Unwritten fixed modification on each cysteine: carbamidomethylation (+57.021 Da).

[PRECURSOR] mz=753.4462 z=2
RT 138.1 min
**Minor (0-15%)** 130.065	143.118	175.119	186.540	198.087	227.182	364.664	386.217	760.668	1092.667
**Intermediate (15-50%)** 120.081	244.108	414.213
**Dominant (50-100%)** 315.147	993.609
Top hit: GWAVVPLVEGLLPR (confidence 90%)
Modifications: none; Molecular formula: C72H116N18O17; Monoisotopic mass: 1504.8766 Da; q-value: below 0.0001; Species: Paracoccus denitrificans; Measured neutral mass: 1504.878 Da; Stretches of unproven order: G1-W2, P6-P13
Fragment matches: 175.119 y1; 993.609 y9; 1092.667 y10; 244.108 b2; 315.147 b3; 414.213 b4; 386.217 a4

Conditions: The sample was prepared from Paracoccus denitrificans PD1222. Recorded for this sample: strain: PD1222; material: cells; time: mid-exponential phase; extract: SDS lysate, tryptic peptides (SP3). Protein digestion was performed with trypsin. Instrument for these spectra: Q Exactive.